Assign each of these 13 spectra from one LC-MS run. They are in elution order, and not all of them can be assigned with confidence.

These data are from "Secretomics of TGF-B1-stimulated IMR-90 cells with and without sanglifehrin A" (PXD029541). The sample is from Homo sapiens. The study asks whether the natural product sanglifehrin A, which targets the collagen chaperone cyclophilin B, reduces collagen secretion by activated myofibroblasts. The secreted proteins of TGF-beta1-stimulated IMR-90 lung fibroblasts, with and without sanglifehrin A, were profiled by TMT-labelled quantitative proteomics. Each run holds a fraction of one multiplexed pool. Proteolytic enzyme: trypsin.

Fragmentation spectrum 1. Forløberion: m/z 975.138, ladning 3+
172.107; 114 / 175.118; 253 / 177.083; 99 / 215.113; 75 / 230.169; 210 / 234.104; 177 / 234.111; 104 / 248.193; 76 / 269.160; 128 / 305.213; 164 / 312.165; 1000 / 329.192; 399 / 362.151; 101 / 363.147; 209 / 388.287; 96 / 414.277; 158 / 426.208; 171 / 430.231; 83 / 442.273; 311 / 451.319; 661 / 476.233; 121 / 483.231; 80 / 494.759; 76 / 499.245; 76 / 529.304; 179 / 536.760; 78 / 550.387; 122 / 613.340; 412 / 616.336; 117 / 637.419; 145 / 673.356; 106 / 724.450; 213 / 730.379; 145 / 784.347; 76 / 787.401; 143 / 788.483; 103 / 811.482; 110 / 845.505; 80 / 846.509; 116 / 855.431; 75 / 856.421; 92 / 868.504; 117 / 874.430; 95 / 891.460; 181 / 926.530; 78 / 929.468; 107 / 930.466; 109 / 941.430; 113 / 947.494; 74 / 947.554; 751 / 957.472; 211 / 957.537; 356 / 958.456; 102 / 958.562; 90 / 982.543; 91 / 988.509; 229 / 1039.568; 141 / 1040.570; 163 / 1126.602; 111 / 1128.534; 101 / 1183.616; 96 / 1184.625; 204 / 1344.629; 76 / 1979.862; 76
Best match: (tmtpro)-HSSGGGSRGGSSSGGGYGSGGGGSSSVK(tmtpro) at M+1
Posterior probability: 0.90
Share of listed intensity explained: 34% | Source protein: Keratin, type II cytoskeletal 2 epidermal (KRT2, P35908) | Location: 596-623 | Organism: Homo sapiens
Peak labels:
451.32: y1
442.27: b1
724.45: y4
1184.63: y11 isotope
529.30: b2
305.21: whole tag
1040.57: y9 isotope
414.28: a1
730.38: b5
637.42: y3
787.40: b6
1039.57: y9
550.39: y2
868.50: y6
616.34: b3
1126.60: y10
811.48: y5
673.36: b4
1183.62: y11
874.43: b7
856.42: b7-H2O
982.54: y8

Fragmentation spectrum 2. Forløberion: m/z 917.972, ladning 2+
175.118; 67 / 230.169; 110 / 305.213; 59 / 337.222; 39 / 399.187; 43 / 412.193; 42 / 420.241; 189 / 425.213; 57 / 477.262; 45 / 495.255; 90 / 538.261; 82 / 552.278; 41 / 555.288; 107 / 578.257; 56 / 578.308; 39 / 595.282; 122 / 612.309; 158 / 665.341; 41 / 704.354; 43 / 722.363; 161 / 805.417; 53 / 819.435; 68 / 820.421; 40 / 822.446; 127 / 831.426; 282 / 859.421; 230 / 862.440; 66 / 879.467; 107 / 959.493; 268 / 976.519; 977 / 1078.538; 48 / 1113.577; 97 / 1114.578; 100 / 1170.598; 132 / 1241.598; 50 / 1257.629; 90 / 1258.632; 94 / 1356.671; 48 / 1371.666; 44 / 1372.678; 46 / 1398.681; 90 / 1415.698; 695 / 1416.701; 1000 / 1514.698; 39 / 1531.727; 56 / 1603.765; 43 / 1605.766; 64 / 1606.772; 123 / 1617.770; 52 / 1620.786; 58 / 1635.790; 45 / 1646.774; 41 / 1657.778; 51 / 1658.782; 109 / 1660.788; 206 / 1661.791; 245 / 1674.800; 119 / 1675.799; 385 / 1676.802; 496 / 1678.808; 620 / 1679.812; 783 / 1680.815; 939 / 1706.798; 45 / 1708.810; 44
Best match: (tmtpro)-DGTSGHPGPIGP(ox)P(ox)GPR
Posterior probability: 0.65
Other candidates: (tmtpro)-DGTSGHPGPIGPP(ox)GP(ox)R - 0.05
The fragments leave the site open.
Peak labels (best match):
1416.70: y15 isotope
976.52: y10
1415.70: y15
831.43: a6
959.49: y10-NH3
859.42: b6
420.24: b1
722.36: b5
612.31: y6
1170.60: y12
822.45: y8
595.28: y6-NH3
555.29: y5
879.47: y9
1114.58: y11 isotope
1113.58: y11
1258.63: y13 isotope
1257.63: y13
1398.68: y15-NH3
538.26: y5-NH3
175.12: y1
862.44: y9-NH3
305.21: whole tag
425.21: y4-NH3
805.42: y8-NH3
477.26: b2
704.35: b5-H2O
665.34: b4
578.31: b3

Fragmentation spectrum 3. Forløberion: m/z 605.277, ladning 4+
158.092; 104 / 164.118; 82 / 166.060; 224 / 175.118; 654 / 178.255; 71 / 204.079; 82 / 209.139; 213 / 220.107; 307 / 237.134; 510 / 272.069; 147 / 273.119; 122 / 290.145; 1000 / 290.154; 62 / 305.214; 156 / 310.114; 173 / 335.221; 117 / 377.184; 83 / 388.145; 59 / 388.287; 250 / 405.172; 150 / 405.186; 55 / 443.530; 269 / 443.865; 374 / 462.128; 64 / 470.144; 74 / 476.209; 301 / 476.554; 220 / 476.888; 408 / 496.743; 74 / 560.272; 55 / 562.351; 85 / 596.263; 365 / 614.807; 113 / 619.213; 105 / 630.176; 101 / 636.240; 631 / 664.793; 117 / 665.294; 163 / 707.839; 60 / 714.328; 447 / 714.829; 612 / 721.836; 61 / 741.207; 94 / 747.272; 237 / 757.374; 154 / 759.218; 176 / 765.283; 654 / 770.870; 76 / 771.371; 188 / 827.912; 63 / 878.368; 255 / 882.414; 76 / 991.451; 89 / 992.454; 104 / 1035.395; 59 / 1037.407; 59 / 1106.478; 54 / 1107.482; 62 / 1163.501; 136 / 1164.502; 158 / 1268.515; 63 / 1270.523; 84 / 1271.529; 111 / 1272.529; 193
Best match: VHK(tmtpro)EC(cam)C(cam)HGDLLEC(cam)ADDR
Posterior probability: 0.99
Share of listed intensity explained: 62% | Source protein: Albumin (ALB, P02769) | Location: 264-280 | Organism: Bos taurus
Peak labels:
290.15: y2
175.12: y1
765.28: y6
636.24: y5
714.83: b9++ isotope
237.13: b2
714.33: b9++
476.21: y4
878.37: y7
747.27: y6-H2O
476.55: b9+++
209.14: a2
310.11: y5-NH3++
1164.50: y10 isotope
305.21: whole tag
405.17: y3
1163.50: y10
273.12: y2-NH3
335.22: b3++
619.21: y5-NH3
992.45: y8 isotope
158.09: y1-NH3
991.45: y8
562.35: int K(tmtpro)E
882.41: int K(tmtpro)EC(cam)C(cam)
770.87: b10++
470.14: int C(cam)HGD
462.13: int C(cam)ADD
1107.48: y9 isotope
388.15: y3-NH3
1106.48: y9

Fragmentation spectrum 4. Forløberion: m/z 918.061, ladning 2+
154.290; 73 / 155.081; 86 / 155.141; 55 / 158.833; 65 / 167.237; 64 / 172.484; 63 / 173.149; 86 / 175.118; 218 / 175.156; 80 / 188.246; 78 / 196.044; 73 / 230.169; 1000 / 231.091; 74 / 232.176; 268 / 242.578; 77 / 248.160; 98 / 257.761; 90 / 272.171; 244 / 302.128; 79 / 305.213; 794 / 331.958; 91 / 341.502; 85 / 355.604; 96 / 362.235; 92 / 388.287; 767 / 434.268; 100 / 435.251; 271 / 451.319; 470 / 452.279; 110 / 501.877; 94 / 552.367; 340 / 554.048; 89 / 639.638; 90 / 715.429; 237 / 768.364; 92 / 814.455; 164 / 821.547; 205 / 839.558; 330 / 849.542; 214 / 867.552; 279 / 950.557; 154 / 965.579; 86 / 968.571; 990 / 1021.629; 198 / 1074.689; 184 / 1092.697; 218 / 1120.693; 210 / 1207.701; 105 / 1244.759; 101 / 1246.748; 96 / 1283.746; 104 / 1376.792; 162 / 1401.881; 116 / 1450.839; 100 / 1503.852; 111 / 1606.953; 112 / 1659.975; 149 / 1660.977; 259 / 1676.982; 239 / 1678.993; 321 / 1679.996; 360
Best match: unknown

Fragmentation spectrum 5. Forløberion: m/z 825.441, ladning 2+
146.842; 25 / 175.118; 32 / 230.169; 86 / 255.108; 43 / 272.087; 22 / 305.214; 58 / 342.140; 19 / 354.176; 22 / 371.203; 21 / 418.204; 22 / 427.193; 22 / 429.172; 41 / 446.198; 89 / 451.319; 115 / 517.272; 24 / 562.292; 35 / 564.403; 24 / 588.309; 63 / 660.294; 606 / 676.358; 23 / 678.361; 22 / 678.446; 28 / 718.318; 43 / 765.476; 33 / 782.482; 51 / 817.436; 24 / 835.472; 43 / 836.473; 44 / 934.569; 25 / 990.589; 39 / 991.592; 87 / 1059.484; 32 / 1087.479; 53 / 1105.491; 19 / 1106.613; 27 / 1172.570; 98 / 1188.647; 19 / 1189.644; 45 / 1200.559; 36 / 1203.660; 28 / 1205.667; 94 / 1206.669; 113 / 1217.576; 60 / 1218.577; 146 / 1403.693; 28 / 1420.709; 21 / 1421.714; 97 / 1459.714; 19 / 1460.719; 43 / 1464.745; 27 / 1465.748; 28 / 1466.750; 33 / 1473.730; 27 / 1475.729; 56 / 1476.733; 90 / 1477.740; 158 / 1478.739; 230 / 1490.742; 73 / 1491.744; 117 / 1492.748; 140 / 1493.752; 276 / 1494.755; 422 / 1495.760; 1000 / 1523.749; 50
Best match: SSDRVDGPASNLK(tmtpro)
Posterior probability: 0.99
Share of listed intensity explained: 19% | Source protein: Collagen alpha-3(VI) chain (COL6A3, P12111) | Location: 952-964 | Organism: Homo sapiens
Peak labels:
660.29: b6
451.32: y1
446.20: b4
305.21: whole tag
429.17: b4-NH3
990.59: y7
765.48: y4
678.45: y3
564.40: y2
272.09: b3-H2O
418.20: a4

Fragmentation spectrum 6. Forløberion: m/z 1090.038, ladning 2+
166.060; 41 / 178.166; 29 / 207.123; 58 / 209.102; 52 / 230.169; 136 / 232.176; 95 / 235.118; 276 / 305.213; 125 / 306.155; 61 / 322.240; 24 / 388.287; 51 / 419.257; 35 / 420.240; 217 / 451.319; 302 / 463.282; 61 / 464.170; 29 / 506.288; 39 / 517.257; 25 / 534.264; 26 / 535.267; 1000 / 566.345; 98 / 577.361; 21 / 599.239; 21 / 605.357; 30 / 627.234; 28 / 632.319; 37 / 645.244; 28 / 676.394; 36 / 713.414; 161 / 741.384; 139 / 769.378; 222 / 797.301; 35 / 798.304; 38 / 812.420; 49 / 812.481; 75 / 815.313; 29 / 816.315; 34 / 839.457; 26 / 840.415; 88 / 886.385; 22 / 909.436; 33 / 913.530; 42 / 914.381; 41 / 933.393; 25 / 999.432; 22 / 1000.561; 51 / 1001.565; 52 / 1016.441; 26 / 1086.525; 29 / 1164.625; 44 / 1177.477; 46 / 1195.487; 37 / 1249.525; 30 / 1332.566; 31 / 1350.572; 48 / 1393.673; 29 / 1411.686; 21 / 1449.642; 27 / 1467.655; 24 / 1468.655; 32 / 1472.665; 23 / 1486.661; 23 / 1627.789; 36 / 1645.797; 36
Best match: unknown

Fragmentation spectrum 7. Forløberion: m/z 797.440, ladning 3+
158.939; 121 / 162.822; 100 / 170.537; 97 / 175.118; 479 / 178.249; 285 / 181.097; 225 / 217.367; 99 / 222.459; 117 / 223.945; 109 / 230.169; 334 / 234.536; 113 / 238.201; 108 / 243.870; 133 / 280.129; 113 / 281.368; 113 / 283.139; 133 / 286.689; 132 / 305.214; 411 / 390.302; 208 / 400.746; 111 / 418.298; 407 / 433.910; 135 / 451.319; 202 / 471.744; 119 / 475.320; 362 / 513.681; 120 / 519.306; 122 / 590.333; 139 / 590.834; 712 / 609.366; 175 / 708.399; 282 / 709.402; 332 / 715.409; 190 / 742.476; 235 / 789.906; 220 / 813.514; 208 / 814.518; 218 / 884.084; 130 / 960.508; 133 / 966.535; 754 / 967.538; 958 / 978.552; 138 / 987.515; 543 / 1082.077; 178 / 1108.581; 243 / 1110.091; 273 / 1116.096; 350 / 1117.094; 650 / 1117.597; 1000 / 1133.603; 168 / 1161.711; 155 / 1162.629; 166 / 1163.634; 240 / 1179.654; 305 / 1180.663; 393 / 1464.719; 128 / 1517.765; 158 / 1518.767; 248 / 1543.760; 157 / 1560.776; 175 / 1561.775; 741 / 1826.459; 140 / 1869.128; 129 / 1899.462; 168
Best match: (tmtpro)-LGPLGAPGEDGRPGPP(ox)GSIGIR
Posterior probability: 0.35
Peak labels:
966.54: y10
175.12: y1
305.21: whole tag
418.30: b1
1180.66: y12 isotope
475.32: b2
1179.65: y12
742.48: b5
814.52: b6 isotope
813.51: b6
390.30: a1
715.41: y7
1560.78: y16-NH3
1162.63: y12-NH3
590.33: y12++
283.14: int GAPG

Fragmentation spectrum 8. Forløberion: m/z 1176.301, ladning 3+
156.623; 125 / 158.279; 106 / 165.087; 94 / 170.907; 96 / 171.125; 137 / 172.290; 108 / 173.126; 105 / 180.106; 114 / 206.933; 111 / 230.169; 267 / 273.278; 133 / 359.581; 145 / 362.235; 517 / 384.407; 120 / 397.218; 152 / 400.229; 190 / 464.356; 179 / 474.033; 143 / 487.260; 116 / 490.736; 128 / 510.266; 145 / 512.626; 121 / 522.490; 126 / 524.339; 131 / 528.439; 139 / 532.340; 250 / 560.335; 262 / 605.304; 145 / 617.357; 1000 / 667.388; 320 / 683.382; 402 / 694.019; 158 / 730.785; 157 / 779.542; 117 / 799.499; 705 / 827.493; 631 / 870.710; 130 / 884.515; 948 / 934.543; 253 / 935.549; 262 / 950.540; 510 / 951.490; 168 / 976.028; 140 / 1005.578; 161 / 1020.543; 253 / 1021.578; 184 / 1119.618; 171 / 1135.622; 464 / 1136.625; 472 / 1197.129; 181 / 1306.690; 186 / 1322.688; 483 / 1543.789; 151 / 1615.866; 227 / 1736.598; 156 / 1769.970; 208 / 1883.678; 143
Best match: (tmtpro)-GPTGPIGPP(ox)GPAGQPGDK(tmtpro)GEGGAPGLP(ox)GIAGPR
Posterior probability: 0.15
Other candidates: (tmtpro)-GPTGPIGPPGPAGQP(ox)GDK(tmtpro)GEGGAPGLP(ox)GIAGPR - 0.15
The fragments leave the site open.
Peak labels (best match):
617.36: b4
884.52: b7
799.50: a6
827.49: b6
362.24: b1
950.54: y10
1136.63: y13 isotope
1135.62: y13
683.38: y7
560.34: b3
532.34: a3
400.23: y4
1021.58: y11

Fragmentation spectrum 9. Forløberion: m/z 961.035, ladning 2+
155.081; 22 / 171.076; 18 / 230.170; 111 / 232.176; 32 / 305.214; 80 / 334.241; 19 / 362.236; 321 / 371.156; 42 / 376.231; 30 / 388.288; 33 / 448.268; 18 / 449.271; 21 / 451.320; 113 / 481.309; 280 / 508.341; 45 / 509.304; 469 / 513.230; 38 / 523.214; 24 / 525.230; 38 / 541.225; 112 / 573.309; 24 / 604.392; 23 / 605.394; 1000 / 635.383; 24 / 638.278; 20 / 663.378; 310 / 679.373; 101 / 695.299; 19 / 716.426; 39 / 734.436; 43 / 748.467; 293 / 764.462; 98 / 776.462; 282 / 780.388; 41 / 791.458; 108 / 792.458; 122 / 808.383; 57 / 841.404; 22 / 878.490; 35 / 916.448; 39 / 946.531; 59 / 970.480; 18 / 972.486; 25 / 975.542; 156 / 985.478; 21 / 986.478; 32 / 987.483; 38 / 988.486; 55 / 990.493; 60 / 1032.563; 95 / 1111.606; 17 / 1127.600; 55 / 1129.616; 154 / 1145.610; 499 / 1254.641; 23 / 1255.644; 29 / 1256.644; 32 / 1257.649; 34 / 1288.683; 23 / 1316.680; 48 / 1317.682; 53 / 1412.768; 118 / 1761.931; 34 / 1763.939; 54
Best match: (tmtpro)-GFPGLP(ox)GPSGEPGK(tmtpro)
Posterior probability: 0.85
Share of listed intensity explained: 77%
Peak labels:
605.39: y3
1145.61: y9
509.30: b2
362.24: b1
663.38: b4
748.47: a5
776.46: b5
481.31: a2
975.54: y7
1412.77: y12
451.32: y1
541.23: int P(ox)GPSGE
791.46: y5
1032.56: y8
305.21: whole tag
946.53: b7
1127.60: y9-H2O
1317.68: b11 isotope
1316.68: b11
508.34: y2
734.44: y4
371.16: int PSGE
716.43: y4-H2O
525.23: int PSGEPG
878.49: y6
635.38: a4
573.31: y9++
1288.68: a11
155.08: int PG
334.24: a1
171.08: int P(ox)G

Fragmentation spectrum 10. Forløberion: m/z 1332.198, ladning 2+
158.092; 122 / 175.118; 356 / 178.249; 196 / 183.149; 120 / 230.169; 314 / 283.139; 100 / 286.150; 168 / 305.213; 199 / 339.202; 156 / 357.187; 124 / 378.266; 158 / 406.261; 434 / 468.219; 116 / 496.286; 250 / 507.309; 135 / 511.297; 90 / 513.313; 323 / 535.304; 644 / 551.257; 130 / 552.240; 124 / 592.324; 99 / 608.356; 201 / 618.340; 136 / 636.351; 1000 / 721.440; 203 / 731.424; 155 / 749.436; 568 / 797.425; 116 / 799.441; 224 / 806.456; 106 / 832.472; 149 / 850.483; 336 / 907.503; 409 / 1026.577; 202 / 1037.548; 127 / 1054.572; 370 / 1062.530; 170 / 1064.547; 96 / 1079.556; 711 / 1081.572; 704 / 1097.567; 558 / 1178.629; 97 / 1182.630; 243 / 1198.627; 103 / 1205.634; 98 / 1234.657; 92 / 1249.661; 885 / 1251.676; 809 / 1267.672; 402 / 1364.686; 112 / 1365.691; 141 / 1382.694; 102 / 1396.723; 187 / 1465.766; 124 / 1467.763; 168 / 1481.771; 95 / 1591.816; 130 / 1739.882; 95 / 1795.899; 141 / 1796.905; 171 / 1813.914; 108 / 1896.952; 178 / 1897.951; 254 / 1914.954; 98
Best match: (tmtpro)-TETITGFQVDAVP(ox)ANGQTPIQR
Posterior probability: 0.55
Peak labels:
636.35: b3
1249.66: y12-H2O
1079.56: y10-H2O
535.30: b2
749.44: b4
1097.57: y10
406.26: b1
907.50: b6
1267.67: y12
1054.57: b7
175.12: y1
850.48: b5
513.31: y4
1897.95: y18-NH3
496.29: y4-NH3
1182.63: b8
799.44: y7
721.44: a4
1026.58: a7
608.36: a3
305.21: whole tag
1396.72: b10
1896.95: y18-H2O
1796.91: y17-H2O isotope
286.15: y2-NH3
1467.76: b11
378.27: a1
339.20: int PIQ
731.42: b4-H2O
832.47: b5-H2O
1795.90: y17-H2O
1365.69: y13-H2O isotope
618.34: b3-H2O
507.31: a2
1591.82: y15-H2O
158.09: y1-NH3
1364.69: y13-H2O
1813.91: y17
1382.69: y13
1914.95: y18
1178.63: y11-H2O
1481.77: y14
1739.88: y16-NH3

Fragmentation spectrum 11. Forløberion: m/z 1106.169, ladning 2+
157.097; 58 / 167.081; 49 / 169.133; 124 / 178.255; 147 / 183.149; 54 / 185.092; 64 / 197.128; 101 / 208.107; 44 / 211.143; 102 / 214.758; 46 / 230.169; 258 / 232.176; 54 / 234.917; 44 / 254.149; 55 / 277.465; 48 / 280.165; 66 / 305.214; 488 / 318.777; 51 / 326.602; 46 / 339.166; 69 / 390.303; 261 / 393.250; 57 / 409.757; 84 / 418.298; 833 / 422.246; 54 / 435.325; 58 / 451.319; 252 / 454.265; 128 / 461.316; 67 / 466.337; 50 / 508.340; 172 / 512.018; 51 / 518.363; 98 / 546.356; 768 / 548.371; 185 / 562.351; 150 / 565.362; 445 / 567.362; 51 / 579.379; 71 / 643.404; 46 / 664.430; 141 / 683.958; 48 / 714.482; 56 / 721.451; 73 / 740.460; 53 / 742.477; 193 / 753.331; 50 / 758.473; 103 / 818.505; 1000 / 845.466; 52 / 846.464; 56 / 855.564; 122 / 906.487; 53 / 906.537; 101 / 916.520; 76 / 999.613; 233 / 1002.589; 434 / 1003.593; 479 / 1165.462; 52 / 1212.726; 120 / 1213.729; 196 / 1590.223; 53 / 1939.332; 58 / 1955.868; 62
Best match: unassigned

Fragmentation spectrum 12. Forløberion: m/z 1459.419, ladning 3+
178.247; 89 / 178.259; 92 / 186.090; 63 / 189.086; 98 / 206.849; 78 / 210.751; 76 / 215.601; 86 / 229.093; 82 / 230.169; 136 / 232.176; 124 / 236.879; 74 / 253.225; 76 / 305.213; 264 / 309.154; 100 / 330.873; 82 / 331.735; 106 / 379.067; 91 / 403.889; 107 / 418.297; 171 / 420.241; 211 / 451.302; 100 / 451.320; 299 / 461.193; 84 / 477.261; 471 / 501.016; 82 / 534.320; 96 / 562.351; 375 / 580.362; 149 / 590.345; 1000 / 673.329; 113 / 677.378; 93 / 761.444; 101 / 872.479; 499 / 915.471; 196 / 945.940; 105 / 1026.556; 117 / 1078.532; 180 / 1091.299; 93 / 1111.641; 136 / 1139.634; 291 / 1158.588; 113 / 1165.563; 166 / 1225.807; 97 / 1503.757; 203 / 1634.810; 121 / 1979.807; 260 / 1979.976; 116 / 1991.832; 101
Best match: (tmtpro)-DGIPGQPGLP(ox)GPPGPPGPPGPPGLGGNFAPQLSYGYDEK(tmtpro)
Posterior probability: 0.05
Other candidates: (tmtpro)-DGIPGQPGLPGPP(ox)GPPGPPGPPGLGGNFAPQLSYGYDEK(tmtpro) - 0.05; (tmtpro)-DGIPGQPGLPGPPGPP(ox)GPPGPPGLGGNFAPQLSYGYDEK(tmtpro) - 0.05; (tmtpro)-DGIPGQPGLPGPPGPPGPPGPP(ox)GLGGNFAPQLSYGYDEK(tmtpro) - 0.05
The fragments leave the site open.
Peak labels (best match):
590.35: b3
872.48: b6
477.26: b2
562.35: a3
451.32: y1
1139.63: b9
305.21: whole tag
420.24: b1
1503.76: y10
915.47: y5
1078.53: y6
1165.56: y7
580.36: y2
1111.64: a9
1026.56: b8
309.15: int GPPG
677.38: y3-H2O
229.09: int GGN

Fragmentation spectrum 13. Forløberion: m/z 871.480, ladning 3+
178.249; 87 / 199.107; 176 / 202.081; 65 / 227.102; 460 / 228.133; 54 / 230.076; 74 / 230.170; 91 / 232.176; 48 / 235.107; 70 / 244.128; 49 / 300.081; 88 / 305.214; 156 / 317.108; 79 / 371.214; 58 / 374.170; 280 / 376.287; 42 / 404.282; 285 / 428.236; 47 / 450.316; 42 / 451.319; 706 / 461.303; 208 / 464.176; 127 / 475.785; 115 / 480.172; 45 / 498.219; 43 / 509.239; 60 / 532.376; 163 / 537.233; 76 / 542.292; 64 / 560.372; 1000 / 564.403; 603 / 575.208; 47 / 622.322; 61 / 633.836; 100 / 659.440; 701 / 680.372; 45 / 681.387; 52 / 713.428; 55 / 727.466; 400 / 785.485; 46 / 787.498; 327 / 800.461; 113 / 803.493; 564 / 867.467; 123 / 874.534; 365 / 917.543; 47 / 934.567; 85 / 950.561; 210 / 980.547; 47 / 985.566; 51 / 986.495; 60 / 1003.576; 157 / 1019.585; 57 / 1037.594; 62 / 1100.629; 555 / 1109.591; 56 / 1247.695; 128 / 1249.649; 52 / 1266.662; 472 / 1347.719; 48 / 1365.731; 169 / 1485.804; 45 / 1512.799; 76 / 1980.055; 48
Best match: unassigned